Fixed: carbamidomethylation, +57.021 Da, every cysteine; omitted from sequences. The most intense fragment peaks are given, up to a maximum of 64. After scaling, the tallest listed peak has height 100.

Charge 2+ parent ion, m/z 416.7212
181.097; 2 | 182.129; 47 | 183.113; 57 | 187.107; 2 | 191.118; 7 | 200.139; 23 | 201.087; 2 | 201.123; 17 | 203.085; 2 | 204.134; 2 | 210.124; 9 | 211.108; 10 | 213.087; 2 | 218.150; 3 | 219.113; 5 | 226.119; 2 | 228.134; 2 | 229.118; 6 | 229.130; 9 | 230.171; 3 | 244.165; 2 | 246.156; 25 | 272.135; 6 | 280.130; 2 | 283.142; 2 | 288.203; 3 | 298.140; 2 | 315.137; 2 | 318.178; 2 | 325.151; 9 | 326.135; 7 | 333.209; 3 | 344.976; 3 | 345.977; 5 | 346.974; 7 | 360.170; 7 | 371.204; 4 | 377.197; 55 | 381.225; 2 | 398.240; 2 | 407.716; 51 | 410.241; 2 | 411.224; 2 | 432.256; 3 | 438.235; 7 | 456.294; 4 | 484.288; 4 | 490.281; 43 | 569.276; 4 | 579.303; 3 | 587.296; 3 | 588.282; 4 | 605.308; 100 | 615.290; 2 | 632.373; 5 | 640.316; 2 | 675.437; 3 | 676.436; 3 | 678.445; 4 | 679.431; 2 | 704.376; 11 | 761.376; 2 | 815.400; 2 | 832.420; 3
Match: QVDLMAR
Confidence: 99%
Modifications: none
Formula: C34H61N11O11S
Precursor mass error: +0.7 ppm
Matched intensity: 64%
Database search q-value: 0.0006
Observed mass: 831.428 Da
Stretches of unproven order: A6-R7
Peak annotations: {"y2": 246.156, "y3": 377.197, "y4": 490.281, "y5": 605.308, "y6": 704.376, "b2": 228.134, "y2-NH3": 229.130, "y3-NH3": 360.170, "y5-NH3": 588.282, "b2-H2O": 210.124, "b2-NH3": 211.108, "b3-H2O": 325.151, "b3-NH3": 326.135, "b4-H2O": 438.235, "b5-H2O": 569.276, "b6-H2O": 640.316, "a2": 200.139, "p-H2O++": 407.716, "DL-CO internal": 201.123, "MA internal": 203.085, "DL internal": 229.118}

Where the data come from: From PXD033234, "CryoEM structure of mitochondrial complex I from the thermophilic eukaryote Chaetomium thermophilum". In terms of species, the sample is from Thermochaetoides thermophila. Mitochondrial complex I was purified from the thermophilic fungus Chaetomium thermophilum for a cryo-EM structure study. A single proteomic run checks the protein composition of the purified complex. Experimental condition: material: purified mitochondrial complex I. The proteins had been digested by trypsin. How were the spectra acquired? On Orbitrap Fusion Lumos, using HCD.